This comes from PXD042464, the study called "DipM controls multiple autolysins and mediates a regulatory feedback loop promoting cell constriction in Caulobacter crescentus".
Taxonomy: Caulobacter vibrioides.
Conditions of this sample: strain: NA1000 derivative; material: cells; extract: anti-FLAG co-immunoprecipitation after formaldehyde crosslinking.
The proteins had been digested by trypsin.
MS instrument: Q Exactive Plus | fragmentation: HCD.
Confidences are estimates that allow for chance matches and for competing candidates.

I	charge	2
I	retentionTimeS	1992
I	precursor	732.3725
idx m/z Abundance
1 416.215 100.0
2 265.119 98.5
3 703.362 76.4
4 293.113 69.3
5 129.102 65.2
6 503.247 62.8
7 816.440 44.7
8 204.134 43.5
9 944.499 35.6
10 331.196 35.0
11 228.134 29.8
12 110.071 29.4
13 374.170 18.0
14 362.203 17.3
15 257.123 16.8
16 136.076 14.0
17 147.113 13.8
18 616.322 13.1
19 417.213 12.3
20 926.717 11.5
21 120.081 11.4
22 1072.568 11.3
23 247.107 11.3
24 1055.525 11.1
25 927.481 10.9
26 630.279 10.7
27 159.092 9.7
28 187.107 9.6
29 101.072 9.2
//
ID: EYVQQISLSPDGK
P(correct): 99%
Competing matches: none
Chemical formula: C64H102N16O23
Monoisotopic mass: 1462.7304 Da
Explained intensity: 85%
Bonds covered: 10 of 12
Protein match: Acylamino-acid-releasing enzyme (CCNA_03355, A0A0H3CC42)
Precursor neutral mass: 1462.730 Da
Order not fixed by the main ion series: E1-Y2, P10-D11
Fragment annotation: {"Imm-Q": 101.07, "y1-H2O": 129.10, "Imm-Y": 136.08, "y1": 147.11, "y2-NH3": 187.11, "y2": 204.13, "internal VQ": 228.13, "internal QQ": 257.12, "a2": 265.12, "b2": 293.11, "b3-H2O": 374.17, "y4": 416.22, "y5": 503.25, "y6": 616.32, "b5-H2O": 630.28, "y7": 703.36, "y8": 816.44, "y9-NH3": 927.48, "y9": 944.50, "y10-NH3": 1055.53, "y10": 1072.57}